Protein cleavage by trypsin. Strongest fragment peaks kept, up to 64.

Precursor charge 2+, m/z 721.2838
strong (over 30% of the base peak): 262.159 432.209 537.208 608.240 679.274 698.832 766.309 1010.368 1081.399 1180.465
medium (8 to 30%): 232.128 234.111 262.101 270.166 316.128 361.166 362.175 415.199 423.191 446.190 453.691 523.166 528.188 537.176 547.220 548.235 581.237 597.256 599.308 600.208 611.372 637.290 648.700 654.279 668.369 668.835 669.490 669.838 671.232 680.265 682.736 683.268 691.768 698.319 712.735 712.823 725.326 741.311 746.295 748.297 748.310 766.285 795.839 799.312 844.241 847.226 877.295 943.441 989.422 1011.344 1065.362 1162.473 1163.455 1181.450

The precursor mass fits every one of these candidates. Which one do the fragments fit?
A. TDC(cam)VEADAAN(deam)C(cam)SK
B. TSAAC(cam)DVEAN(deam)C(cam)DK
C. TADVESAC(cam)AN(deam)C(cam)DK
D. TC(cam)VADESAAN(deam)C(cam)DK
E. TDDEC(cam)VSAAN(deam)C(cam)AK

D
b and y ion matches: 1 for A, 2 for B, 3 for C, 8 for D and 0 for E.

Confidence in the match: 95%
Peak identities: y4 (537.21), y5 (608.24), y6 (679.27), y7 (766.31), y9 (1010.37), y10 (1081.40), y11 (1180.47), b5 (547.22), y7-18 (748.30), y11-18 (1162.47), y11-17 (1163.46)